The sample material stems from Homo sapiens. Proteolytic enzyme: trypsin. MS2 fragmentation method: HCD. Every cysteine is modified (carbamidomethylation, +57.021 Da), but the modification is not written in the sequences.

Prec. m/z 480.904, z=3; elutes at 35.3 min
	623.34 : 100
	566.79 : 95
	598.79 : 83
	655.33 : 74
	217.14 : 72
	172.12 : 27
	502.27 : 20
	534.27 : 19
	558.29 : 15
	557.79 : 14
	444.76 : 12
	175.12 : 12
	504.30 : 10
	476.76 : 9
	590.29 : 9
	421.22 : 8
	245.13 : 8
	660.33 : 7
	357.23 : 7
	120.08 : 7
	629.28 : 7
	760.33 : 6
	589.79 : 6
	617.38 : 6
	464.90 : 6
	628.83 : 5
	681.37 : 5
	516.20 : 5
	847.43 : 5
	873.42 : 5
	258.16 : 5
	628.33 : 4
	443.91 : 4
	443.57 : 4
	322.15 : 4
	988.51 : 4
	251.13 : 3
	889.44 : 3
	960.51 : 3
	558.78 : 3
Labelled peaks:
- y(1) +R, 175.12
- y(2) +M[+15.9949], 322.15
- y(3) +V, 421.22
- y(5) +LF, 681.37
- y(7) 2+ +RD, 476.76
- y(8) 2+ +D, 534.27
- y(9) 2+ +E, 598.79
- y(10) 2+ +L, 655.33
- b(2) +ML, 245.13
- b(6), 760.33
- b(7) +L, 873.42
- y(2)-CH4SO, 258.16
- y(3)-CH4SO, 357.23
- y(4)-CH4SO, 504.30
- y(5)-CH4SO, 617.38
- y(7)-CH4SO 2+, 444.76
- y(8)-CH4SO 2+, 502.27
- y(9)-CH4SO 2+, 566.79
- y(9)-H2O 2+, 589.79
- y(10)-CH4SO 2+, 623.34
- a(2), 217.14
- int(EDRD), 516.20
- imm(F), 120.08
- y(9)-H2O 2+ isotope, 590.29
Likeliest peptide: MLEDRDLFVM[+15.9949]R (99%)
Modifications: oxidation on M10; Matched intensity: 84%; Bond coverage: 9 of 10; Measured neutral mass: 1439.690 Da; Stretches of unproven order: R5-D6